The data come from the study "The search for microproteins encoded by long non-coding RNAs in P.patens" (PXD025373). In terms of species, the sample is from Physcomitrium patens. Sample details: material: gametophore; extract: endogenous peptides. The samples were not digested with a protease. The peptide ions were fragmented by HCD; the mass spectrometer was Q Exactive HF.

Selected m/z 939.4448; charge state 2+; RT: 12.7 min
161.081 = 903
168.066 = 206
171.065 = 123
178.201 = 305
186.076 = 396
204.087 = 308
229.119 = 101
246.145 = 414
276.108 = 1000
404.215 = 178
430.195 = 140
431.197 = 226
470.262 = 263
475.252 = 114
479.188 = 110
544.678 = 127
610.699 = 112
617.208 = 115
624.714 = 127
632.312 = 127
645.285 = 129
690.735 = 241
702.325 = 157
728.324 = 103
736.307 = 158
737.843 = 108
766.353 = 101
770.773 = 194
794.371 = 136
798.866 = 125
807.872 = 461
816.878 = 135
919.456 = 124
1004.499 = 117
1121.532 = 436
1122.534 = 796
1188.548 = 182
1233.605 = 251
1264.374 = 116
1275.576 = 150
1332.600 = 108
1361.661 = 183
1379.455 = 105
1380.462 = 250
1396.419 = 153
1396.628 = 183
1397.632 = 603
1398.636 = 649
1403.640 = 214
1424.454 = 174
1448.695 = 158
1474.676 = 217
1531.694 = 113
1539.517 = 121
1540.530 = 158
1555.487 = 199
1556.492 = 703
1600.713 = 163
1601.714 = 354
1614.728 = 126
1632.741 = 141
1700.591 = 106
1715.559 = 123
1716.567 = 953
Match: AAADTSGATQDKASGAAGTVQ
ID confidence: 99%
Elemental formula: C74H124N24O33; Precursor error: -0.6 ppm; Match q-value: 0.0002; Protein match: Uncharacterized protein (LOC112289950, A9SU25); Measured neutral mass: 1876.875 Da; Order taken from the database: A1-T5, G7-A8, T9-Q10, D11-A13, V20-Q21
Identified fragments:
ion	m/z
y2-NH3	229.119
y2	246.145
y4	404.215
b5	430.195
y5	475.252
b8	645.285
b16++	702.325
b9-H2O	728.324
b17++	737.843
b18++	766.353
b19-H2O++	807.872
b19++	816.878
y11	1004.499
b13	1188.548
y13	1233.605
b14	1275.576
b15	1332.600
y15	1361.661
b16	1403.640
y16	1448.695
b17	1474.676
b18	1531.694
b19-H2O	1614.728
b19	1632.741